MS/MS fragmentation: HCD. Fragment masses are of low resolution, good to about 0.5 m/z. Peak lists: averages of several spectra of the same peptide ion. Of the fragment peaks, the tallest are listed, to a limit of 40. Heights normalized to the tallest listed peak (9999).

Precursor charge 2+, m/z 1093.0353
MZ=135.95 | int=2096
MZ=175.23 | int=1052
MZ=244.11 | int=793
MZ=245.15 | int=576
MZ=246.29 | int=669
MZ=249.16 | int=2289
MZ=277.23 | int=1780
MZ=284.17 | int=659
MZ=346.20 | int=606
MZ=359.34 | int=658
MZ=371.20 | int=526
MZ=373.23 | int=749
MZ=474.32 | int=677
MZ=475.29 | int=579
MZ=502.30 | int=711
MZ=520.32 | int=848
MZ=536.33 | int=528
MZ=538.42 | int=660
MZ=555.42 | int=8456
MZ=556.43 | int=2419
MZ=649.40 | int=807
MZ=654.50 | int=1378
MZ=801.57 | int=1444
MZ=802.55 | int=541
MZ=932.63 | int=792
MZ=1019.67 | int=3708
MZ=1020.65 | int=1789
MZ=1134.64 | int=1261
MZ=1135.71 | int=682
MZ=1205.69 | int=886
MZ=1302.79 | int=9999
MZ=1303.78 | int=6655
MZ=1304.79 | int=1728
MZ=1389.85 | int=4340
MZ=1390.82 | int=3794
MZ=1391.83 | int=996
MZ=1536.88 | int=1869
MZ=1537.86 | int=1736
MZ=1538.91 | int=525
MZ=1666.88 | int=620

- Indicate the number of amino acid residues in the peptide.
  It contains 20 residues.

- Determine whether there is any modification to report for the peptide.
  None to report.

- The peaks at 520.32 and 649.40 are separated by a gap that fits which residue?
  That is a gap of 129.08, so it matches glutamate (E) (residue mass 129.04).

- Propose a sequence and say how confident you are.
  YLAGDEFSPADSMFVPVLAR
Certainty: 99%

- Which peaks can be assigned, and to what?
  y1 (175.23) | y2 (246.29) | y3 (359.34) | y5 (555.42) | y6 (654.50) | y7 (801.57) | y8 (932.63) | y9 (1019.67) | y10 (1134.64) | y11 (1205.69) | y12 (1302.79) | y13 (1389.85) | y14 (1536.88) | b2 (277.23) | b5 (520.32) | b6 (649.40) | y5-NH3 (538.42) | b5-H2O (502.30) | a2 (249.16) | y5 isotope (556.43) | y7 isotope (802.55) | y9 isotope (1020.65) | y10 isotope (1135.71) | y12 isotope (1303.78) | y13 isotope (1390.82) | y14 isotope (1537.86)

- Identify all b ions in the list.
  b2, b5 and b6.

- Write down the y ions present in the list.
  y1, y2, y3, y5, y6, y7, y8, y9, y10, y11, y12, y13 and y14.

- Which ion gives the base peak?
  m/z 1302.79 = y12; the last 12 residues (PADSMFVPVLAR), charge 1+.

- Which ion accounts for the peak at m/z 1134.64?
  The ion y10 accounts for m/z 1134.64: the last 10 residues (DSMFVPVLAR), charge 1+.